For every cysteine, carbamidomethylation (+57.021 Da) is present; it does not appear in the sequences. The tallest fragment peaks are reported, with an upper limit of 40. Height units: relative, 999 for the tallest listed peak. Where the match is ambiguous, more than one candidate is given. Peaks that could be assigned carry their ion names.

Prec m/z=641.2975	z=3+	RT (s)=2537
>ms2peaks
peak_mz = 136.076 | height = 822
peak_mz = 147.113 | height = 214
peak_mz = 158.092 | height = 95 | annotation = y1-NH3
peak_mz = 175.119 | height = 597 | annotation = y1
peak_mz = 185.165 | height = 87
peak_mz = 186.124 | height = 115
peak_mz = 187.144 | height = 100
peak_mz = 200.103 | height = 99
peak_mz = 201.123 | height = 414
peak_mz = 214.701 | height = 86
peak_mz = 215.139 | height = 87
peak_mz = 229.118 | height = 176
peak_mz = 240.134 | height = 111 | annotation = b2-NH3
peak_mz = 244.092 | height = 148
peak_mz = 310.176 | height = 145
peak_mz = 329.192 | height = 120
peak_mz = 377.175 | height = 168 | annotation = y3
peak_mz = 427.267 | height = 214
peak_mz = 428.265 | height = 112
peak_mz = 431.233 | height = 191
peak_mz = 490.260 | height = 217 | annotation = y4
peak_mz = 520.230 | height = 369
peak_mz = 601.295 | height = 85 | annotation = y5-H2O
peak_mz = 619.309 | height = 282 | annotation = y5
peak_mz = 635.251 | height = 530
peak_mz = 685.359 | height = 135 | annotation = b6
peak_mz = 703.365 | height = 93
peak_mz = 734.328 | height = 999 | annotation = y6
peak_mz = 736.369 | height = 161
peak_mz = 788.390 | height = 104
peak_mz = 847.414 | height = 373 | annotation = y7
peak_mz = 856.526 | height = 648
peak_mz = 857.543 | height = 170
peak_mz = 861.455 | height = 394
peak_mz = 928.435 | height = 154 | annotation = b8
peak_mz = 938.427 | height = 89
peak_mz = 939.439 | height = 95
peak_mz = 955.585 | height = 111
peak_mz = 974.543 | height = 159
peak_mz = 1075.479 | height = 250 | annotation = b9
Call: KQELGEQDM[+15.9949]IDELSDR
ID confidence: 99%
Could also be: n/a
Mass error: -1.5 ppm | Share of listed intensity explained: 36% | Neutral mass: 1920.871 Da | Order not fixed by the main ion series: K1-E6, Q7-D8, S14-D15

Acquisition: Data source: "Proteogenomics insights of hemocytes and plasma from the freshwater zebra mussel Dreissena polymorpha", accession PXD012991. organism=Dreissena polymorpha. Proteins were cut into peptides with trypsin. Analysis was carried out on Q Exactive.